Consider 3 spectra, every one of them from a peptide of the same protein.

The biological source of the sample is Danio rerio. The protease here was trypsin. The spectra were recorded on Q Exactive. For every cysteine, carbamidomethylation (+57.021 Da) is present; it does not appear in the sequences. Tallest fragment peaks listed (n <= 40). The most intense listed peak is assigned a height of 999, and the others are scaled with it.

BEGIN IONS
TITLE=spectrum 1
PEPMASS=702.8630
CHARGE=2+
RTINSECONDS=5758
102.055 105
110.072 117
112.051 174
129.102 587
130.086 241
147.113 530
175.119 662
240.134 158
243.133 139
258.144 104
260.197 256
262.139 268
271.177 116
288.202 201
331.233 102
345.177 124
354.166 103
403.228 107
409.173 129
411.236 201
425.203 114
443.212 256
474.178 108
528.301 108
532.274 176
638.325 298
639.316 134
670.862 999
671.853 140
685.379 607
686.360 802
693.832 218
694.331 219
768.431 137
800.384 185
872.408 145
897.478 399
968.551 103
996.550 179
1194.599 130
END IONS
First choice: IREQLQEVM[Oxidation]DK (0.98)
What each peak is: {"147.113": "y1", "262.139": "y2", "409.173": "y3", "768.431": "b6", "897.478": "b7", "996.550": "b8", "129.102": "y1-H2O", "130.086": "y1-NH3", "345.177": "y3-CH4SO", "968.551": "a8", "670.862": "precursor-CH4SO 2+", "102.055": "E immonium"}

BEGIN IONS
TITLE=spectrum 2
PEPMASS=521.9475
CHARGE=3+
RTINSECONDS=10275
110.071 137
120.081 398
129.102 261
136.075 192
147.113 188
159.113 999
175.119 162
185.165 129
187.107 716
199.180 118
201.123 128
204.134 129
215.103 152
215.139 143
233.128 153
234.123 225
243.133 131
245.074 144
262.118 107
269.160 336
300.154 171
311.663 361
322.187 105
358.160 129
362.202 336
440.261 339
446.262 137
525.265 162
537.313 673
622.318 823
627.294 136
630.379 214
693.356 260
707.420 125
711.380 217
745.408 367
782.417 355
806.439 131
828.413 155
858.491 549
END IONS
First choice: VDELTSLLAPYSQK (0.99)
What each peak is: {"147.113": "y1", "362.202": "y3", "525.265": "y4", "622.318": "y5", "311.663": "y5 2+", "693.356": "y6", "806.439": "y7", "215.103": "b2", "129.102": "y1-H2O", "627.294": "b6-H2O", "187.107": "a2", "782.417": "precursor 2+", "358.160": "int(DEL)", "136.075": "Y immonium"}
Likely interfering peptide: SVLDALLEGK, 2+, precursor 522.80. Ions: y2 204.134, y4 446.262, y6 630.379, y7 745.408, y8 858.491

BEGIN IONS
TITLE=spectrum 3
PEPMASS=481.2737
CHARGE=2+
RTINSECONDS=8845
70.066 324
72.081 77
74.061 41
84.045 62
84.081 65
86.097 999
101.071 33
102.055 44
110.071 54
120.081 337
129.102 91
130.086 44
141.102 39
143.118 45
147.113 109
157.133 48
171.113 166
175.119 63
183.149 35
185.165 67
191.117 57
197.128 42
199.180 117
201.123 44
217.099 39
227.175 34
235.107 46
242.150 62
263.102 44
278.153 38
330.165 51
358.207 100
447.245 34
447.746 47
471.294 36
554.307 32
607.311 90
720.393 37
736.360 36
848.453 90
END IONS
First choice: LGAISELMK (0.99)
What each peak is: {"147.113": "y1", "278.153": "y2", "607.311": "y5", "720.393": "y6", "848.453": "y8", "171.113": "b2", "242.150": "b3", "129.102": "y1-H2O", "130.086": "y1-NH3", "143.118": "a2", "201.123": "int(IS)", "330.165": "int(ISE)", "84.045": "E-H2O immonium", "84.081": "K-NH3 immonium", "86.097": "L/I immonium", "102.055": "E immonium"}

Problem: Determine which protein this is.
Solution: Apolipoprotein Eb (apoeb, O42364).

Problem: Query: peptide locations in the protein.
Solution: LGAISELMK (201-209), VDELTSLLAPYSQK (245-258), IREQLQEVMDK (259-269).

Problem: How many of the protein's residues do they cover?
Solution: 34 of 281 residues (12%).